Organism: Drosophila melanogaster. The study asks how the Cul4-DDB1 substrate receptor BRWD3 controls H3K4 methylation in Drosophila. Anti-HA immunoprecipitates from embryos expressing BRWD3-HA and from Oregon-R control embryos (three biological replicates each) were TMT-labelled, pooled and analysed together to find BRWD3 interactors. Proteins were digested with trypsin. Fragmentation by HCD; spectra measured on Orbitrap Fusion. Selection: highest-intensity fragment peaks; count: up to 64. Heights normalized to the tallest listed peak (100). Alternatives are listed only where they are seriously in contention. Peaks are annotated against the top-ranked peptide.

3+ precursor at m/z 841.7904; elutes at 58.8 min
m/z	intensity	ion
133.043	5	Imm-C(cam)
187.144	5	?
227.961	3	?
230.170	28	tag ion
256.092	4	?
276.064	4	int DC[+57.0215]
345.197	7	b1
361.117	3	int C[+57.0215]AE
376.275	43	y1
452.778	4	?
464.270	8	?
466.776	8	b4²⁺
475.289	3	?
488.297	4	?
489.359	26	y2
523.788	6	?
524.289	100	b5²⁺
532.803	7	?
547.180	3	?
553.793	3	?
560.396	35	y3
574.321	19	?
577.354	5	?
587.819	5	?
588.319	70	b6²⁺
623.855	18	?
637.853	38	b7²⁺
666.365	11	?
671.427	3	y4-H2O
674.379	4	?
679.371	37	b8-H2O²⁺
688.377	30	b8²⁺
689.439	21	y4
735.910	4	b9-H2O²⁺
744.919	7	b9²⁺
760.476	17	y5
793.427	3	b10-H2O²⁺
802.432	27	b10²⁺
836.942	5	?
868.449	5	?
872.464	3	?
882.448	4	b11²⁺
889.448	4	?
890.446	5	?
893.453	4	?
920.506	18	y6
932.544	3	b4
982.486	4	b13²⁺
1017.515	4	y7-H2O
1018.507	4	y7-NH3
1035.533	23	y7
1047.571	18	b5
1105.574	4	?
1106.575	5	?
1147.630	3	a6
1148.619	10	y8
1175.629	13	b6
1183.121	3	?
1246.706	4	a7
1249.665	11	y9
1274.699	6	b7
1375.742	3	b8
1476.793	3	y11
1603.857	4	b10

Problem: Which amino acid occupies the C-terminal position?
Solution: K, lysine.

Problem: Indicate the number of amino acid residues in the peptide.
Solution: 16 amino acid residues.

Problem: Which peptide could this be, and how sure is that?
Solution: [+229.1629]-DK[+229.1629]TEDQVTIDC[+57.0215]AEAIK[+229.1629] (very high)

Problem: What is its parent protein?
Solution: Isocitrate dehydrogenase [NADP] (Idh, B7Z0E0), residues 113 to 128 (not unique: other genes encoding it, 1).